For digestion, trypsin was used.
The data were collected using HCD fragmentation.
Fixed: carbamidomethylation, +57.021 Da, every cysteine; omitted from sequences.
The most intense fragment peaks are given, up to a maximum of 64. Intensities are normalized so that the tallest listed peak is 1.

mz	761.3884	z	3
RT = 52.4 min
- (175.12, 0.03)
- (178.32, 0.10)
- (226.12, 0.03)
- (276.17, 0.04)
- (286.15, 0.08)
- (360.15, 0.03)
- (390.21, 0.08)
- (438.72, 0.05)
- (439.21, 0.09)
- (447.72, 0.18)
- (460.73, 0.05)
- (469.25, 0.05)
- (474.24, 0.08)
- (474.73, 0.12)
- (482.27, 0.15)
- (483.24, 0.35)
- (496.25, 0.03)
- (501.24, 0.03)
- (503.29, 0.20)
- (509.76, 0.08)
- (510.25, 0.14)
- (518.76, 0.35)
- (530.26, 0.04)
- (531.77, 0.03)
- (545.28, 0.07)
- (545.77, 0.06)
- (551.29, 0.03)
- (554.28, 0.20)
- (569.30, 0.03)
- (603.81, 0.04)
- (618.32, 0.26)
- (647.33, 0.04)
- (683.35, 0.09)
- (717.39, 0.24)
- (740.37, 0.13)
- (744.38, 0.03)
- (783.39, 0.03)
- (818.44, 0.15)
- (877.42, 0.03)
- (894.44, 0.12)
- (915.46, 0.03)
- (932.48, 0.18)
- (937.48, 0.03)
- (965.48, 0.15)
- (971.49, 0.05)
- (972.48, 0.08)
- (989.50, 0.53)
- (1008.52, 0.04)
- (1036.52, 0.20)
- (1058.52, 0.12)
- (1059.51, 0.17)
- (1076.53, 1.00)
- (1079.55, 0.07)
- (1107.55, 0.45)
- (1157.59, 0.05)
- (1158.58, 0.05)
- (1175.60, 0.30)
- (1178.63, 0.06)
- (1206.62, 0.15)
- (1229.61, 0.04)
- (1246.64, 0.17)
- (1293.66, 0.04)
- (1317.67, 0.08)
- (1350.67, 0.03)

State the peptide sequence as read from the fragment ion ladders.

The precursor has m/z 761.3884 and charge 3+, which gives a neutral mass of 2281.143 Da.

Beginning at water plus a proton (19.018), read the y ions from the C-terminus:
y1 175.12: +156.10 = R
y2 276.17: +101.05 = T
y3 390.21: +114.04 = N
y4 503.29: +113.08 = L/I
y5 618.32: +115.03 = D
y6 717.39: +99.07 = V
y7 818.44: +101.05 = T
y8 932.48: +114.04 = N
y9 989.50: +57.02 = G
y10 1076.53: +87.03 = S
y11 1175.60: +99.07 = V
y12 1246.64: +71.04 = A
y13 1317.67: +71.03 = A
Step from the final y ion to the whole peptide (MH+): 964.48 = an unread stretch

From a start of one proton (1.007), the b ions read from the N-terminal end:
b2 286.15: +285.14 = maybe E + R, or V + W; order not shown
b4 482.27: +196.12 = maybe P + V; order not shown
b5 569.30: +87.03 = S
b6 683.35: +114.05 = N
b7 740.37: +57.02 = G
b9 894.44: +154.07 = maybe G + P; order not shown
b10 965.48: +71.04 = A
b11 1036.52: +71.04 = A
b12 1107.55: +71.03 = A
b13 1206.62: +99.07 = V
b14 1293.66: +87.04 = S
b15 1350.67: +57.01 = G

That gives [gap 285.14][gap 196.12]SNG[gap 154.07]AAAVSGNTVDLNTR; these steps do not settle the rest. Any L could be I.

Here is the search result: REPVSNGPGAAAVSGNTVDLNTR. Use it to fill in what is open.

RE weighs 285.144, for the gap of 285.14.
PV weighs 196.121, for the gap of 196.12.
PG weighs 154.074, for the gap of 154.07.
Its calculated mass is 2281.141 Da, and the precursor gives 2281.143.

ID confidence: confident, 99%
Fragment matches: 175.12 = y1, 226.12 = internal-PGA, 276.17 = y2, 286.15 = b2, 360.15 = internal-SGNT, 390.21 = y3, 438.72 = b9-H2O++, 439.21 = b9-NH3++, 447.72 = b9++, 474.24 = b10-H2O++, 474.73 = b10-NH3++, 482.27 = b4, 483.24 = b10++, 503.29 = y4, 509.76 = b11-H2O++, 510.25 = b11-NH3++, 518.76 = b11++, 530.26 = y10-NH3++, 545.28 = b12-H2O++, 545.77 = b12-NH3++, 551.29 = b5-H2O, 554.28 = b12++, 569.30 = b5, 603.81 = b13++, 618.32 = y5, 647.33 = b14++, 683.35 = b6, 717.39 = y6, 740.37 = b7, 783.39 = b17++, 818.44 = y7, 877.42 = b9-NH3, 894.44 = b9, 915.46 = y8-NH3, 932.48 = y8, 937.48 = a10, 965.48 = b10, 971.49 = y9-H2O, 972.48 = y9-NH3, 989.50 = y9, 1008.52 = a11, 1036.52 = b11, 1058.52 = y10-H2O, 1059.51 = y10-NH3, 1076.53 = y10, 1079.55 = a12, 1107.55 = b12, 1157.59 = y11-H2O, 1158.58 = y11-NH3, 1175.60 = y11, 1178.63 = a13, 1206.62 = b13, 1229.61 = y12-NH3, 1246.64 = y12, 1293.66 = b14, 1317.67 = y13, 1350.67 = b15